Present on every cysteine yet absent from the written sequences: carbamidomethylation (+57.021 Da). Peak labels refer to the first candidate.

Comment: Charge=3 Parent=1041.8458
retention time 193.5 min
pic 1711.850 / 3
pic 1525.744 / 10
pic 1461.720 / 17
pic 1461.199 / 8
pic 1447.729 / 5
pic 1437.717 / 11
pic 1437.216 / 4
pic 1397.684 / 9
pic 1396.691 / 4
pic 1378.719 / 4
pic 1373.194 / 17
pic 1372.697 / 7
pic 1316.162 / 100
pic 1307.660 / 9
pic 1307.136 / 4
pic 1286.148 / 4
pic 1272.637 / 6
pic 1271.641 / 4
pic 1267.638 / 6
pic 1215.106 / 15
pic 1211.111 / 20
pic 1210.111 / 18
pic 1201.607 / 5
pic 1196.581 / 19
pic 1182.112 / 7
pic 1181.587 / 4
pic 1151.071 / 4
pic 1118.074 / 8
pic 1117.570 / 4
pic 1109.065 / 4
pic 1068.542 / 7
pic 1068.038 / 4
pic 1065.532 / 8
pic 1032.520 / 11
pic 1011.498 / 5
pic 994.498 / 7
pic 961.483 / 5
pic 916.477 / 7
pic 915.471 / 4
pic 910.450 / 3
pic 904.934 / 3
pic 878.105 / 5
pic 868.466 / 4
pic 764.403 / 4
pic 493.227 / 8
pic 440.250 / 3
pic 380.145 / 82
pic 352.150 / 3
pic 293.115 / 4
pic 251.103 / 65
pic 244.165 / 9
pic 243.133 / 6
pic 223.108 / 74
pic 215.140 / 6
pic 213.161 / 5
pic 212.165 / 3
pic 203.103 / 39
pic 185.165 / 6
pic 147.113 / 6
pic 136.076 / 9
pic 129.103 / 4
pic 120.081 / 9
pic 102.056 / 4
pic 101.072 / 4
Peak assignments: Imm-Q at 101.07 | Imm-E at 102.06 | Imm-F at 120.08 | Imm-Y at 136.08 | int(VI-CO) at 185.17 | y2+ at 203.10 | int(VI) at 213.16 | int(IT) at 215.14 | a2+ at 223.11 | int(EL) at 243.13 | b2+ at 251.10 | int(YE) at 293.12 | a3+ at 352.15 | b3+ at 380.15 | b4+ at 493.23 | y24+++ at 915.47 | y17++ at 1011.50 | y18++ at 1068.04 | y18++ isotope at 1068.54 | y19-NH3++ at 1109.07 | y19++ at 1117.57 | y19++ isotope at 1118.07 | y21-NH3++ at 1201.61 | y21++ at 1210.11 | y22++ at 1267.64 | y23-H2O++ at 1307.14 | y23++ at 1316.16 | y24++ at 1372.70 | y24++ isotope at 1373.19 | y25++ at 1437.22 | y25++ isotope at 1437.72
Candidate: SYELPDGQVITIGNERFRCPEALFQPS
P(correct): 45%
Other contenders: SYELPDGQVITIGNERFRCPEAIFQPS (45%)
The I/L forms fit the peaks equally well.
Neutral mass: 3122.516 Da

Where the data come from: Species sampled: Homo sapiens. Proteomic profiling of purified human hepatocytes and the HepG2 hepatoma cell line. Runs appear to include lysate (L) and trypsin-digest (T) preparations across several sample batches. Sample details: method: Q Exactive, LC-MS/MS. Fragmentation mode: HCD.